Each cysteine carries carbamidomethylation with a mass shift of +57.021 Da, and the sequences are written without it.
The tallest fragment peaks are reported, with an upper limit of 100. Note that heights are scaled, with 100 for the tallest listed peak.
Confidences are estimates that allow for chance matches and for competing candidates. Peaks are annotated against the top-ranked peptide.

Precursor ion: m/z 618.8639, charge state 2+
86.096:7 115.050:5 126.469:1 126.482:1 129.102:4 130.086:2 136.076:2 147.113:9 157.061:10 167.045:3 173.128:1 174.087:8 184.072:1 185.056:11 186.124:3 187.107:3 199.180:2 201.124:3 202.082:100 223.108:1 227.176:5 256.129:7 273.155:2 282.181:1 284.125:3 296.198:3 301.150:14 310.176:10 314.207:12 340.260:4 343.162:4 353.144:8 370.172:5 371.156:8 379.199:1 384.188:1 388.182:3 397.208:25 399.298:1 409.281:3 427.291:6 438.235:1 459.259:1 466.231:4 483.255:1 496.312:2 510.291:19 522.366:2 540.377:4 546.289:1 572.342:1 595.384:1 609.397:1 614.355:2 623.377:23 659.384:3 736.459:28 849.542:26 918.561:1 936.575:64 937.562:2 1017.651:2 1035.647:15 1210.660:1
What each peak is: 147.113 y1 +K, 310.176 y2 +Y, 397.208 y3 +S, 510.291 y4 +L, 623.377 y5 +L, 736.459 y6 +L, 849.542 y7 +L, 936.575 y8 +S, 1035.647 y9 +V, 202.082 b2 +SN, 301.150 b3 +V, 388.182 b4 +S, 614.355 b6 +LL, 129.102 y1-H2O, 130.086 y1-NH3, 379.199 y3-H2O, 918.561 y8-H2O, 184.072 b2-H2O, 185.056 b2-NH3, 284.125 b3-NH3, 370.172 b4-H2O, 371.156 b4-NH3, 483.255 b5-H2O, 174.087 a2, 273.155 a3, 173.128 internal-SL-CO, 187.107 internal-VS, 199.180 internal-LL-CO, 201.124 internal-SL, 227.176 internal-LL, 296.198 internal-SLL-H2O, 314.207 internal-SLL, 340.260 internal-LLL, 427.291 internal-SLLL, 86.096 L/I immonium, 136.076 Y immonium
Assignment: SNVSLLLLSYK
Estimated probability: 0.99
Could also be: none
Molecular formula: C57H97N13O17; Share of listed intensity explained: 85%; Backbone bonds with an ion: 9 of 10; Protein's organism: Sordaria macrospora

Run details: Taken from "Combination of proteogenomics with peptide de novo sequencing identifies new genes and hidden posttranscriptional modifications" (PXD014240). The sample was sourced from Sordaria macrospora. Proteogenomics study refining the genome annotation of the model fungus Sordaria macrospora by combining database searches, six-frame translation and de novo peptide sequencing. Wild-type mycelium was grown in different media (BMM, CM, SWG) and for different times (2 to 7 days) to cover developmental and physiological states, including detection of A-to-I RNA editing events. The sample: strain: R19027 (wild type); genotype: wild type; genome: PRJNA391581; material: mycelium; time: 7 days; medium: BMM liquid medium; method: trypsin digestion, pH 8. Enzyme used for proteolysis: trypsin.